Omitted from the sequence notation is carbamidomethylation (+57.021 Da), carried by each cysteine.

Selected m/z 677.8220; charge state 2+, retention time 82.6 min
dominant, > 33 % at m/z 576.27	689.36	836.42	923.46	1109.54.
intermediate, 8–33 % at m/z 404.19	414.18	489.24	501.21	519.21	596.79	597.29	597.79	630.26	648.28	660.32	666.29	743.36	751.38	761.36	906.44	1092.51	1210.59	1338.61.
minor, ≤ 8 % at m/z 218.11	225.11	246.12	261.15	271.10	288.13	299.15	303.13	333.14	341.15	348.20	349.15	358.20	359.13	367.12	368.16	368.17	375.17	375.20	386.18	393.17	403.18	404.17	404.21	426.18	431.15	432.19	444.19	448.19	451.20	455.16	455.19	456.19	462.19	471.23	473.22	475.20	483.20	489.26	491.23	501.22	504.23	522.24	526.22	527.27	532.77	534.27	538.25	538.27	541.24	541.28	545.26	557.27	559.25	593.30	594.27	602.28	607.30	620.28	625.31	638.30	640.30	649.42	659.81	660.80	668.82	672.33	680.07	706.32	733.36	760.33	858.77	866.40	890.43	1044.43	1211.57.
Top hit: GSTWSFISNNNK
Confidence in the match: 99%
Modified residues: none
Molecular formula: C59H87N17O20
Theoretical neutral mass: 1353.6313 Da
Error: -1.4 ppm
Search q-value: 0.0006
Protein's organism: Flavobacterium johnsoniae
Observed mass: 1353.629 Da
Matched peaks:
- 261.15: y2
- 375.20: y3
- 489.24: y4
- 576.27: y5
- 689.36: y6
- 836.42: y7
- 923.46: y8
- 1109.54: y9
- 1210.59: y10
- 432.19: b4
- 519.21: b5
- 666.29: b6
- 866.40: b8
- 471.23: y4-H2O
- 559.25: y5-NH3
- 672.33: y6-NH3
- 906.44: y8-NH3
- 1092.51: y9-NH3
- 596.79: y10-H2O 2+
- 640.30: y11-H2O 2+
- 414.18: b4-H2O
- 501.21: b5-H2O
- 648.28: b6-H2O
- 761.36: b7-H2O
- 218.11: a3
- 491.23: a5
- 668.82: precursor-H2O 2+
- 288.13: int(TW)
- 522.24: int(TWSF)
- 597.29: y10-H2O 2+ 13C
- 597.79: y10-H2O 2+ 13C2

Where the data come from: The material is from Flavobacterium johnsoniae. Proteolysis: trypsin. What were the spectra measured on? timsTOF Pro.